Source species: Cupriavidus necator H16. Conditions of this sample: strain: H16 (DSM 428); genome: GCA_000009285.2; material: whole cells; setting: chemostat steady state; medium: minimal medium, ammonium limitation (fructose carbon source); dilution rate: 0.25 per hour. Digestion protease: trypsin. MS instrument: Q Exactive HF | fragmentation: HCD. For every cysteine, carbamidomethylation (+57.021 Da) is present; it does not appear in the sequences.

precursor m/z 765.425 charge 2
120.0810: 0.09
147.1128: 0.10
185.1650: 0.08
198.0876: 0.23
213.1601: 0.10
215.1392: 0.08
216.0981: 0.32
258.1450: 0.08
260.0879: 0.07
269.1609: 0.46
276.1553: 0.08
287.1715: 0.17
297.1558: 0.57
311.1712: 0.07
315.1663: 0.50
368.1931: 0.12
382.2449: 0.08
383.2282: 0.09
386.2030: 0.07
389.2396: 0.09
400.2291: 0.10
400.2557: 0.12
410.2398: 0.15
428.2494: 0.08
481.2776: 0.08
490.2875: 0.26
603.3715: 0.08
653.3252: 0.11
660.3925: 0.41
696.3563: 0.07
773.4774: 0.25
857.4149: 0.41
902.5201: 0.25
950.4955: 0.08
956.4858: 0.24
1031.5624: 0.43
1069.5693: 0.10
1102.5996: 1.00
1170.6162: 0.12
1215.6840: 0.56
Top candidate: GGTVIAEEIGLTLEK (secure)
PTMs: none; Elemental formula: C67H116N16O24; Theoretical neutral mass: 1528.8348 Da; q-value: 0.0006; Source protein: Chaperonin GroEL (groEL, Q0KDR7); Location: 297-311; Organism: Cupriavidus necator; Cleavage: one end was not made by the enzyme
Labelled peaks: y1 147.11, internal VI-CO 185.17, b3-H2O 198.09, internal VI 213.16, internal LT 215.14, b3 216.10, y2-H2O 258.15, y2 276.16, a4 287.17, b4-H2O 297.16, b4 315.17, y3 389.24, a5 400.26, b5-H2O 410.24, b5 428.25, b6-H2O 481.28, y4 490.29, y5 603.37, y6 660.39, y7 773.48, y8 902.52, y9 1031.56, y10 1102.60, y11 1215.68